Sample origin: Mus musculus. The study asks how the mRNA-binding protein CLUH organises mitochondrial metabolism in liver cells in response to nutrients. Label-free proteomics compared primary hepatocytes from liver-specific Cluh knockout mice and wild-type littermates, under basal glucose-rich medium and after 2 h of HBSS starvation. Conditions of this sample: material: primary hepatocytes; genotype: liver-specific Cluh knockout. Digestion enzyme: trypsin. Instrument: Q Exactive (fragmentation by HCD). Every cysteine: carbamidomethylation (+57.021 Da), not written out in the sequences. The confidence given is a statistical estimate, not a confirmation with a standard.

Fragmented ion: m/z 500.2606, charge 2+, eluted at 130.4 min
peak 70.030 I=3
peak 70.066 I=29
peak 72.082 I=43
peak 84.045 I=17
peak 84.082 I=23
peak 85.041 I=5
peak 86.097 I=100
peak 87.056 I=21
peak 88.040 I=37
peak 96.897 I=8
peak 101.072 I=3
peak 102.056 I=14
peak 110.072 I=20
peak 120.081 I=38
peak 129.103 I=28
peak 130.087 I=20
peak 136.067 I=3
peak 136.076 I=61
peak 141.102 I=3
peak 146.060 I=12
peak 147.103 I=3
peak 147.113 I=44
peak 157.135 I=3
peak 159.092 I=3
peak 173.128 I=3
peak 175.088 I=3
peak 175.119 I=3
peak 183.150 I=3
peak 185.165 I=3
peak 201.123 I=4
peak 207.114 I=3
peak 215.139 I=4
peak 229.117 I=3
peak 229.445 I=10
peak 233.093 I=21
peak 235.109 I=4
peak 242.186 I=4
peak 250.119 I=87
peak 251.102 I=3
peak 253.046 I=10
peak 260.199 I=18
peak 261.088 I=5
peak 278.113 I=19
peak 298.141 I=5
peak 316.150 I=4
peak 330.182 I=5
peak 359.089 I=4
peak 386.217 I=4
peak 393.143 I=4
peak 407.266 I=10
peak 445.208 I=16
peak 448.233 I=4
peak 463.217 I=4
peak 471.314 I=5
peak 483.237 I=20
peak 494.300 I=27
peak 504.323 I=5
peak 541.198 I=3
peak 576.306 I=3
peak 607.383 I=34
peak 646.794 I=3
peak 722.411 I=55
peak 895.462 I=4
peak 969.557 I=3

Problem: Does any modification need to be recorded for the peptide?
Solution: No, none to report.

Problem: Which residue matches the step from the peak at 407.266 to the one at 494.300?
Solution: The two peaks differ by 87.034; this matches serine (S), residue mass 87.032.

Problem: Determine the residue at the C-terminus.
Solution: Lysine, K.

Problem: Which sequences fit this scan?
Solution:
1. NYDLSFLK, 0.99

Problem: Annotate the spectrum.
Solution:
- Imm-K-NH3, 84.082
- Imm-L/I, 86.097
- a1, 87.056
- Imm-D, 88.040
- Imm-F, 120.081
- y1-H2O, 129.103
- y1-NH3, 130.087
- Imm-Y, 136.076
- y1, 147.113
- internal-LS-CO, 173.128
- internal-LS, 201.123
- internal-SF-CO, 207.114
- internal-DL, 229.117
- internal-SF, 235.109
- y2-H2O, 242.186
- a2, 250.119
- y2, 260.199
- b2-NH3, 261.088
- b2, 278.113
- internal-DLS-H2O, 298.141
- internal-DLS, 316.150
- b3, 393.143
- y3, 407.266
- internal-DLSF, 463.217
- y4, 494.300
- y5, 607.383
- y6, 722.411

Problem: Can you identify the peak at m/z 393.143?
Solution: m/z 393.143 is identified as b3, representing the first 3 residues (NYD), charge 1+.